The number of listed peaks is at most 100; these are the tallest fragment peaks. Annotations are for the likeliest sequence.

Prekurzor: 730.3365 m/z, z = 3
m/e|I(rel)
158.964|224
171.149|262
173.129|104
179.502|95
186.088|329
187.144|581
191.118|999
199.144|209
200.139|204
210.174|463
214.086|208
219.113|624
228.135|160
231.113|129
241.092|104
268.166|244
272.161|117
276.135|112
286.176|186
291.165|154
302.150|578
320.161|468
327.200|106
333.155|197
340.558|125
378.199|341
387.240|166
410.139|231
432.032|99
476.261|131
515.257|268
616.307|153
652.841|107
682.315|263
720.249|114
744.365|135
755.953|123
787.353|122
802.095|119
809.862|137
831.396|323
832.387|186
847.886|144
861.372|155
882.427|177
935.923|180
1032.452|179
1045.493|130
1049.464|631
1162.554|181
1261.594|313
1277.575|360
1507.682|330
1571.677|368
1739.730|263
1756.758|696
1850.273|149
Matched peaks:
* 291.165 = y3 +GSK
* 378.199 = y4 +S
* 515.257 = y5 +H
* 616.307 = y6 +T
* 744.365 = y7 +Q
* 831.396 = y8 +S
* 1049.464 = y9 +W(+31.99)
* 1162.554 = y10 +I
* 1277.575 = y11 +D
* 1571.677 = y13 +FM(+15.99)
* 1756.758 = y15 +GQ
* 219.113 = b2 +AF
* 320.161 = b3 +T
* 1507.682 = y13-CH4SO
* 1739.730 = y15-NH3
* 302.150 = b3-H2O
* 191.118 = a2
* 186.088 = int(GQ)
* 272.161 = int(TLG)
* 276.135 = int(QF)
* 333.155 = int(GQF)
* 410.139 = int(FM(+15.99)D)
Proposed sequence: AFTLGQFM(+15.99)DIW(+31.99)SQTHSGSK
Confidence: 90%
Monoisotopic mass: 2187.9895 Da
Precursor mass error: -0.8 ppm
Backbone bonds with an ion: 13 of 18
Taxon: Nitrososphaera viennensis
Precursor neutral mass: 2187.988 Da

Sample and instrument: The origin of the sample is Nitrososphaera viennensis EN76. Membrane fractions were isolated by ultracentrifugation, solubilised with DDM and separated by 3-12% BN-PAGE or 15% SDS-Tricine-PAGE. Gel bands were reduced, alkylated and digested with trypsin, chymotrypsin or GluC, then desalted on C18 StageTips. Analysis by nanoLC-MS/MS on a Q Exactive HF-X with HCD. Sample conditions: strain: EN76; material: membrane fraction; medium: freshwater medium with ammonium chloride and pyruvate; setting: continuous bioreactor culture; extract: n-dodecyl-beta-D-maltoside solubilised membrane proteins, gel bands. Protein cleavage by trypsin. Fragments with a clear isotope pattern were recalculated as singly charged ions.